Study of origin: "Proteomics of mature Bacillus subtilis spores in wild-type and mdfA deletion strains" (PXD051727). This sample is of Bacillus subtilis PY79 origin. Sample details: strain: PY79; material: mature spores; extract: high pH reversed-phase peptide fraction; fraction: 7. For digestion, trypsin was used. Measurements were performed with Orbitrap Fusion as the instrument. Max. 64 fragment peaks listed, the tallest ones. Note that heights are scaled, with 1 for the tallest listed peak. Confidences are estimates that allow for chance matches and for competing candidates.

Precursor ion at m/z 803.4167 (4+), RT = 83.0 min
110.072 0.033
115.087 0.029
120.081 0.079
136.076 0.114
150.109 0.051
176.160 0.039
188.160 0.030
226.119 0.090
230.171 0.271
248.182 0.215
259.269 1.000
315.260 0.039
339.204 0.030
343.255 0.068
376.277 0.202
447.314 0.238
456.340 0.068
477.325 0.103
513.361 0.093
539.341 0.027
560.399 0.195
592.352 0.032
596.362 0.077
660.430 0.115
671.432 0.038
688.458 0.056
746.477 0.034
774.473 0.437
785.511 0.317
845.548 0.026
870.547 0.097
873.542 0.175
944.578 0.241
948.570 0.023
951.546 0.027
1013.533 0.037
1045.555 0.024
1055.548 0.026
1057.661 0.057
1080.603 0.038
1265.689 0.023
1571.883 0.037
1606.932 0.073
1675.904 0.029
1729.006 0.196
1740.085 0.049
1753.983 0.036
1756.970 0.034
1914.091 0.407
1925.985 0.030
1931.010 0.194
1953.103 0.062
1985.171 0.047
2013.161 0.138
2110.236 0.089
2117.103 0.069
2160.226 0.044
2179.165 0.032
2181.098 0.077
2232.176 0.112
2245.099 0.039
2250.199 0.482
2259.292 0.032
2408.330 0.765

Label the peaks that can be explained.
376.277 [y1 +K[+229.1629]], 447.314 [y2 +A], 560.399 [y3 +L], 688.458 [y4 +Q], 785.511 [y5 +P], 948.570 [y6 +Y], 343.255 [b1 +[+229.1629]-L], 456.340 [b2 +I], 513.361 [b3 +G], 660.430 [b4 +F], 774.473 [b5 +N], 873.542 [b6 +V], 944.578 [b7 +A], 1057.661 [b8 +I], 671.432 [y4-NH3], 1925.985 [b18-CH4SO], 2245.099 [b21-H2O], 315.260 [a1], 746.477 [a5], 845.548 [a6], 339.204 [internal PQL], 110.072 [imm(H)], 120.081 [imm(F)], 136.076 [imm(Y)], 230.171 [intact tag]

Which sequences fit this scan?
- [+229.1629]-LIGFNVAIGGGM[+15.9949]GM[+15.9949]THGDTATYPQLAK[+229.1629] | probable

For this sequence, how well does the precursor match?
We calculate m/z 803.4227, so the error is -7.5 ppm.